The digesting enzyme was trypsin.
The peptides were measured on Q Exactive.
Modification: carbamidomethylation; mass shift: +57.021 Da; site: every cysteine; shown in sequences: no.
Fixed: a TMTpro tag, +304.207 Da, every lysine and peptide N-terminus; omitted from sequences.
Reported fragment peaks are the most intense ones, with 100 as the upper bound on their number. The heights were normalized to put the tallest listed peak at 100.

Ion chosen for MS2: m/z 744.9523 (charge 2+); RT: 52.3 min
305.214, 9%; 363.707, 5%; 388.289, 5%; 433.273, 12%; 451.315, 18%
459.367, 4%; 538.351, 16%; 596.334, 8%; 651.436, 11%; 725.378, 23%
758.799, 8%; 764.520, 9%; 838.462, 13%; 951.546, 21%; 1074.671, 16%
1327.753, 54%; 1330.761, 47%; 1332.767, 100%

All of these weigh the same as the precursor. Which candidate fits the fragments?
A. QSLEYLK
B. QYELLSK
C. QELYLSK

Candidate B: QYELLSK. How many b and y ions match? 2 for A, 9 for B and 6 for C.

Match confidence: 99%
Interpreted peaks: [(305.214, "whole tag"), (433.273, "b1"), (451.315, "y1"), (538.351, "y2"), (596.334, "b2"), (651.436, "y3"), (725.378, "b3"), (764.520, "y4"), (838.462, "b4"), (951.546, "b5")]